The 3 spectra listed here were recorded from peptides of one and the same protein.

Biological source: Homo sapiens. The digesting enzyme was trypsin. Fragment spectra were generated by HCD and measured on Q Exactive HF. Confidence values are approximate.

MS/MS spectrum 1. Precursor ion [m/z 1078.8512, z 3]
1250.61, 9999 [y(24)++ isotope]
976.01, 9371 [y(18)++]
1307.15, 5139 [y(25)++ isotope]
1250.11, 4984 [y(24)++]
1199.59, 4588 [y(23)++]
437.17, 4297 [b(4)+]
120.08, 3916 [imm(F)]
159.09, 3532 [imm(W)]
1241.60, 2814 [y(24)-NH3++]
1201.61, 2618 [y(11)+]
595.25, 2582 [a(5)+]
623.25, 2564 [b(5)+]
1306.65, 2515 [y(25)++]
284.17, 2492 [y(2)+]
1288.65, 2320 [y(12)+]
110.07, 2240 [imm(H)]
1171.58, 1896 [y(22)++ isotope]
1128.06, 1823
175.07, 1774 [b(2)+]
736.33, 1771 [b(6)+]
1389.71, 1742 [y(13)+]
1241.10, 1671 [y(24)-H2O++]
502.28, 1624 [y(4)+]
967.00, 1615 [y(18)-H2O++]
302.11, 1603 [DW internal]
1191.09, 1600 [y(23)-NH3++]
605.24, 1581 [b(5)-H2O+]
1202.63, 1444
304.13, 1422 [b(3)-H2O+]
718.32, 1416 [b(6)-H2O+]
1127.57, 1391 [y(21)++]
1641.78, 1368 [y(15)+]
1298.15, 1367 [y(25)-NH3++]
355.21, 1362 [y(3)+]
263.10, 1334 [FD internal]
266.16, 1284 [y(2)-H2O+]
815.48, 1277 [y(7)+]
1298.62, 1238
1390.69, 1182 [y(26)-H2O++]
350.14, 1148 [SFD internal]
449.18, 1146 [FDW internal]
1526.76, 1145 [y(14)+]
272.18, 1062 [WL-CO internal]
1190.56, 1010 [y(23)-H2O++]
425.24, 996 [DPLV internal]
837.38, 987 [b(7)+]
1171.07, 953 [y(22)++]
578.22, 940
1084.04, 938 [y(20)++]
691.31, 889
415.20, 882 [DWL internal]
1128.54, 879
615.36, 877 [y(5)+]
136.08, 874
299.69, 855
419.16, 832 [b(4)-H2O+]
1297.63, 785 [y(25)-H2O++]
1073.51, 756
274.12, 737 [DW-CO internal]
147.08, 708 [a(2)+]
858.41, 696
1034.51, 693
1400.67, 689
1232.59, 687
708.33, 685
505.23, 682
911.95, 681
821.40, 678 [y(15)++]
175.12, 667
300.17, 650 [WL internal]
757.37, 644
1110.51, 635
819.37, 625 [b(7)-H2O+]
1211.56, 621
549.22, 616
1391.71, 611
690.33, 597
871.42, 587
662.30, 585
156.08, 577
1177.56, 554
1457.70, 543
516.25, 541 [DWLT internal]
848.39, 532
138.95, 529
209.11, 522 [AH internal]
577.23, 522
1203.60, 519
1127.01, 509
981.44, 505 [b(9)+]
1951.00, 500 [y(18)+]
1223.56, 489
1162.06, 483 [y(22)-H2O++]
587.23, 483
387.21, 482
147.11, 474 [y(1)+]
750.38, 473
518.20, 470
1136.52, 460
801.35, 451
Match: SSFDWLTGSSTDPLVDHTSPSSDSLLFAHK
Confidence: 99%

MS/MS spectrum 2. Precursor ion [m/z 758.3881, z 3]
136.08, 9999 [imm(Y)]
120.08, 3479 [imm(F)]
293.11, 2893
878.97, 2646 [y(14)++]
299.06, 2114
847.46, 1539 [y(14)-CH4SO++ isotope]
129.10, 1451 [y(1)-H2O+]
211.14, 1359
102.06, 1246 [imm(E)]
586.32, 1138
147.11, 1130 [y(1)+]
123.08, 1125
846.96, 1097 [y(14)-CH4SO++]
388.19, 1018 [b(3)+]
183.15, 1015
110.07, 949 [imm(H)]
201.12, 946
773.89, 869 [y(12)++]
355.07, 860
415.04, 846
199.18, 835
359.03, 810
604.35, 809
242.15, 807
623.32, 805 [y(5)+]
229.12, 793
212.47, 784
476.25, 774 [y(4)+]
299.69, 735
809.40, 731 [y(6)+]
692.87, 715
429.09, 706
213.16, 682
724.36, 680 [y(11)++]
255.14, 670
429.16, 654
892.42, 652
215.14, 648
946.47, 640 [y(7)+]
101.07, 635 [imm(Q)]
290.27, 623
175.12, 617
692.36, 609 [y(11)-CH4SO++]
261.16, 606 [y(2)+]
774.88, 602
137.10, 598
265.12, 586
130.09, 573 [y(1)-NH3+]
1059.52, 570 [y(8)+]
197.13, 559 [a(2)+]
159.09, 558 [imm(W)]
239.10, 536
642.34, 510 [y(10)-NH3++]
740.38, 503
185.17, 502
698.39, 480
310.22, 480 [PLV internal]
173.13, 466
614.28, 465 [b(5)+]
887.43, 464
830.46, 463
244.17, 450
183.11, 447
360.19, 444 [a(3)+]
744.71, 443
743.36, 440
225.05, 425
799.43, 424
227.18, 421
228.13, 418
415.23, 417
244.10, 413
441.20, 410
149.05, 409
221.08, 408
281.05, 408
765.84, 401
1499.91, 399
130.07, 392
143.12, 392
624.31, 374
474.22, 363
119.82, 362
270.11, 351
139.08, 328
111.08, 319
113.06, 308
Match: (-17.03)-QLYEPLVM(+15.99)QLIHWFTNNK
Confidence: 99%

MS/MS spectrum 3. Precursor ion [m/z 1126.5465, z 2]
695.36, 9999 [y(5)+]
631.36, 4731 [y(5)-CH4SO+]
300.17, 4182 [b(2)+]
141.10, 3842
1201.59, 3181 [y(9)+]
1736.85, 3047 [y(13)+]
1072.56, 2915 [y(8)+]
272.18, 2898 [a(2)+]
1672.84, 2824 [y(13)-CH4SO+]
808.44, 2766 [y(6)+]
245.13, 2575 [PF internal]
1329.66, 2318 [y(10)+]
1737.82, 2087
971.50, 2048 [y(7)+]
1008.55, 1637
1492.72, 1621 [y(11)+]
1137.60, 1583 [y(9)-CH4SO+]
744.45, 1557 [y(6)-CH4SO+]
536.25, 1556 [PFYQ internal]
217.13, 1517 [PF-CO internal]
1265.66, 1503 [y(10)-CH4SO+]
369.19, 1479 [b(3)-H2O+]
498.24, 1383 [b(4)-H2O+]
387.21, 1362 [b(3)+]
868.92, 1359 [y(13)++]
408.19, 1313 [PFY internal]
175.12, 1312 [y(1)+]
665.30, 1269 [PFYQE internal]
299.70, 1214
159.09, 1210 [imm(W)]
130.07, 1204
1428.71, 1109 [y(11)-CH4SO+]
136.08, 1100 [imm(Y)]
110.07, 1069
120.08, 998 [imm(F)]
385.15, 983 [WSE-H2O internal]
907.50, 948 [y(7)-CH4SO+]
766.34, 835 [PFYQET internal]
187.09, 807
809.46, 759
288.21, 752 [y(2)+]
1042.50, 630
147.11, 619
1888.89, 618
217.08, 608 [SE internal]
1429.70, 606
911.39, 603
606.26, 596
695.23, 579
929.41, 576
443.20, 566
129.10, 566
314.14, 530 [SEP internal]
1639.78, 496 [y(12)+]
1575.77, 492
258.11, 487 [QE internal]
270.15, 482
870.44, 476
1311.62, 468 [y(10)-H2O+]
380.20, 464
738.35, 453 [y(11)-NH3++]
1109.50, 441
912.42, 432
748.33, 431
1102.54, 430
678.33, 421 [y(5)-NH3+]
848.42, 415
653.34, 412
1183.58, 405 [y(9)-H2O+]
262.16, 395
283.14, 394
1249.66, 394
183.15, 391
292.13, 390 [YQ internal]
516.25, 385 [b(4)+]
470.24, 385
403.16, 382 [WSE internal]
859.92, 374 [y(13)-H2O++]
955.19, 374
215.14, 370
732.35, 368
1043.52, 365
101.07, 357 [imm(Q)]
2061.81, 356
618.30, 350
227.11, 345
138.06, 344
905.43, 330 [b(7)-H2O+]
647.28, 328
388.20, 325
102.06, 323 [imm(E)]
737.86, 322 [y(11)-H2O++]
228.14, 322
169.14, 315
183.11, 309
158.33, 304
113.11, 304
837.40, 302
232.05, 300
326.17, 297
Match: IWSEPFYQETYLPYM(+15.99)IR
Confidence: 99%

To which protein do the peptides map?
DNA-dependent protein kinase catalytic subunit (PRKDC, P78527).